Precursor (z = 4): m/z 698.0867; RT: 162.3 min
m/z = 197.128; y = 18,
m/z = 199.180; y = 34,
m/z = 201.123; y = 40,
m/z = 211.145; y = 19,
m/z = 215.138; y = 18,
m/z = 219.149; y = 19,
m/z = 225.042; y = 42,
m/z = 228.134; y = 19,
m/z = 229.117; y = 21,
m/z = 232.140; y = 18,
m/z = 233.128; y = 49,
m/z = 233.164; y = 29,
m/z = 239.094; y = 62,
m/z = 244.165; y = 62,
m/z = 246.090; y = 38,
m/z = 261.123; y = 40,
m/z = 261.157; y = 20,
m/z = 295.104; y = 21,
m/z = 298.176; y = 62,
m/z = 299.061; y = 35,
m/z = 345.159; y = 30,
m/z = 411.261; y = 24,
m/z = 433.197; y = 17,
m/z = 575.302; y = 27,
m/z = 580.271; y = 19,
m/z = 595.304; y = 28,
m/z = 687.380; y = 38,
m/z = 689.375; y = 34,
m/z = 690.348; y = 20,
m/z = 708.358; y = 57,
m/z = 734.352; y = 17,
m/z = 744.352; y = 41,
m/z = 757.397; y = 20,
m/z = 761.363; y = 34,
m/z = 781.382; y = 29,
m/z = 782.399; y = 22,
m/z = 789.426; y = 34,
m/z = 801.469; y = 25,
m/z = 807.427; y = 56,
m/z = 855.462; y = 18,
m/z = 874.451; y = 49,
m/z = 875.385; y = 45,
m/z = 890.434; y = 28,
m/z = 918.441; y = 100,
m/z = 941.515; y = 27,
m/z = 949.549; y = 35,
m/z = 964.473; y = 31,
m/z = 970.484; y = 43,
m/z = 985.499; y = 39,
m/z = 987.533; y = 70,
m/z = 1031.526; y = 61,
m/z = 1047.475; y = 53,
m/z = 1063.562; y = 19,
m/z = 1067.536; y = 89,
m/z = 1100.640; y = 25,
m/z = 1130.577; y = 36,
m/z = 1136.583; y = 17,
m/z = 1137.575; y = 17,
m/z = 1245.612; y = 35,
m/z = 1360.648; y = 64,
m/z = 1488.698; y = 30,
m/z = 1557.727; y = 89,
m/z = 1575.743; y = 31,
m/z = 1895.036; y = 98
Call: MNVLHWHIVDDQSFPYVSETFPK
How sure: 99%
Mods: none
Theoretical neutral mass: 2788.3319 Da
Share of listed intensity explained: 39%
Cleavages seen: 16 of 22
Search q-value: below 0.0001
Taxon: Schistosoma mansoni
Precursor neutral mass: 2788.318 Da
Residues the ladder does not order: M1-N2, L4-H5, S18-F21, P22-K23
Fragment annotation: {"244.17": "y2+ +PK", "708.36": "y6+", "807.43": "y7+ +V", "970.48": "y8+ +Y", "1067.54": "y9+ +P", "246.09": "b2+ +MN", "345.16": "b3+ +V", "595.30": "b5+ +LH", "781.38": "b6+ +W", "918.44": "b7+ +H", "1031.53": "b8+ +I", "1130.58": "b9+ +V", "1245.61": "b10+ +D", "1360.65": "b11+ +D", "1488.70": "b12+ +Q", "1575.74": "b13+ +S", "690.35": "y6-H2O+", "789.43": "y7-H2O+", "1557.73": "b13-H2O+"}

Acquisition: The origin of the sample is Schistosoma mansoni. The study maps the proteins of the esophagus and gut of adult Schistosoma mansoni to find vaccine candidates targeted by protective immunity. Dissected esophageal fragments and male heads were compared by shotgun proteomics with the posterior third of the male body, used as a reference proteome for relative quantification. Sample details: material: male head; time: adult, 45 days after mouse infection; sex: male. The enzyme used for digestion was trypsin.